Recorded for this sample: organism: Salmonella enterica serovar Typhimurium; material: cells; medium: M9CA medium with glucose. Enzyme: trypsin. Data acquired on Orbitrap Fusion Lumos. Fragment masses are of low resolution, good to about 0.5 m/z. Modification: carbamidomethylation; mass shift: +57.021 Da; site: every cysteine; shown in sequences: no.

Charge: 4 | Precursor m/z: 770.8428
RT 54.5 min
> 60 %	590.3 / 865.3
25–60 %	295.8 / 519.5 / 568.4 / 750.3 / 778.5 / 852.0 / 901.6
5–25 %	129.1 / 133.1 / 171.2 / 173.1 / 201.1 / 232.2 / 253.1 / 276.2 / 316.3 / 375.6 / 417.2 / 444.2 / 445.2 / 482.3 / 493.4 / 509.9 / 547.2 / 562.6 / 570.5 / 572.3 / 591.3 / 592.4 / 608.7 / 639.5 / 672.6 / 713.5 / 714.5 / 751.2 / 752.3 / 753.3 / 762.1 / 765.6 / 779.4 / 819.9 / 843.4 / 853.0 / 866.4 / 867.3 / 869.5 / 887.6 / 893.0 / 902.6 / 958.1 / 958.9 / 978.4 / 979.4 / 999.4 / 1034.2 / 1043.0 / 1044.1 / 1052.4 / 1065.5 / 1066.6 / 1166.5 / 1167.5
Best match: AEKDPEEGGM[Oxidation]RPNQM[Oxidation]VLTSIDCPTCGR
Certainty: secure
Modified residues: oxidation on M10 and oxidation on M15
Molecular formula: C122H202N38O47S4
Error: -1.5 ppm
Intensity explained: 68%
Cleavages seen: 15 of 26
Order not fixed by the main ion series: A1-E2, K3-D4, P5-R11, P12-N13, T24-C25, G26-R27
Ions assigned:
m/z 232.2: y2
m/z 493.4: y4
m/z 590.3: y5
m/z 295.8: y5++
m/z 750.3: y6
m/z 375.6: y6++
m/z 865.3: y7
m/z 978.4: y8
m/z 1065.5: y9
m/z 1166.5: y10
m/z 201.1: b2
m/z 444.2: b4
m/z 608.7: b11++
m/z 714.5: b13++
m/z 778.5: b14++
m/z 519.5: b14+++
m/z 852.0: b15++
m/z 568.4: b15+++
m/z 901.6: b16++
m/z 958.1: b17++
m/z 572.3: y5-H2O
m/z 1043.0: b19-H2O++
m/z 173.1: a2
m/z 445.2: b4 M+1
m/z 591.3: y5 M+1
m/z 751.2: y6 M+1
m/z 866.4: y7 M+1
m/z 979.4: y8 M+1
m/z 1066.6: y9 M+1
m/z 1167.5: y10 M+1